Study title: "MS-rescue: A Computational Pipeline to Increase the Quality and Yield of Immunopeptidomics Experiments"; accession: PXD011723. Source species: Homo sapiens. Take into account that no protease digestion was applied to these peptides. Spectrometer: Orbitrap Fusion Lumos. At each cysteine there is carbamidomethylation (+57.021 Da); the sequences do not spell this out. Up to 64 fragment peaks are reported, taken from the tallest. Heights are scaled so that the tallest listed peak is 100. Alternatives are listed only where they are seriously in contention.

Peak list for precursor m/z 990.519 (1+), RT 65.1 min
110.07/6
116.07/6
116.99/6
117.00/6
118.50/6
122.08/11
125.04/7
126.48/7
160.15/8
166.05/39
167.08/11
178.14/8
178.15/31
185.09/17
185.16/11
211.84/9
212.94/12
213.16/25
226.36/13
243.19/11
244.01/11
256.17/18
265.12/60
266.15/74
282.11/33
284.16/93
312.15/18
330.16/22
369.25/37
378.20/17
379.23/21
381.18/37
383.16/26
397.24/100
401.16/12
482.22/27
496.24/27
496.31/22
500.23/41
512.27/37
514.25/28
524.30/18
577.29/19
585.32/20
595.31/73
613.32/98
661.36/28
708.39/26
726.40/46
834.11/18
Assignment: ITDPSVIVM[Oxidation] (confident)
Modifications: oxidation on M9 | Formula: C43H75N9O15S | Calculated monoisotopic mass: 989.5103 Da | Bonds covered: 5 of 8 | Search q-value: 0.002 | Order not fixed by the main ion series: I1-D3, P4-S5
Assigned peaks: 166.05 (y1); 265.12 (y2); 378.20 (y3); 661.36 (y6); 330.16 (b3); 514.25 (b5); 613.32 (b6); 726.40 (b7); 496.24 (b5-H2O); 595.31 (b6-H2O); 708.39 (b7-H2O); 585.32 (a6); 266.15 (int(PSV-H2O)); 284.16 (int(PSV)); 397.24 (int(PSVI)); 401.16 (int(TDPS)); 496.31 (int(PSVIV))